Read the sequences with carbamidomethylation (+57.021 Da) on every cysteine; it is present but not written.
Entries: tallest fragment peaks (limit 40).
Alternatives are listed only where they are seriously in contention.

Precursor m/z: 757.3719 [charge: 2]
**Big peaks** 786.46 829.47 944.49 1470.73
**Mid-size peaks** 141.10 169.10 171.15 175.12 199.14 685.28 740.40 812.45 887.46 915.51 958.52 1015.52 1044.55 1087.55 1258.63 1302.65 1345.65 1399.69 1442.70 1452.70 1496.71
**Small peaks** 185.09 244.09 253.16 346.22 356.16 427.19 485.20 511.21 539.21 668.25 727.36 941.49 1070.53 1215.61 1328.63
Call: APSGNEEPCLLK(carb)R (prob. 90%)
PTMs: carbamylation on K12
Monoisotopic mass: 1512.7355 Da
Precursor error: -4.1 ppm
Matched intensity: 50%
Cleavages seen: 8 of 12
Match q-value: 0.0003
Protein match: Filamin-C (Flnc, Q8VHX6)
Residues: 1984-1996
Taxon: Mus musculus
Precursor neutral mass: 1512.729 Da
Order not fixed by the main ion series: G4-N5, P8-L11
Fragment annotation:
y6 829.47
y1 175.12
y7 958.52
a2 141.10
y6-NH3 812.45
y12 1442.70
y11 1345.65
b2 169.10
y10 1258.63
b7 685.28
y8 1087.55
int(PS) 185.09
y8-NH3 1070.53
y2 346.22
y7-NH3 941.49
int(PSGNE) 485.20
y11-NH3 1328.63
int(PSGN) 356.16
int(NE) 244.09
b7-NH3 668.25
b6-NH3 539.21
b5 427.19

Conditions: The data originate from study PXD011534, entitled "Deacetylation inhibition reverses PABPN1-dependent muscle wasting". This one is from Mus musculus. The sample: genotype: PABPN1 knockdown (shRNA); extract: acetyl-lysine peptide enrichment. The proteins had been digested by trypsin. MS instrument: Q Exactive.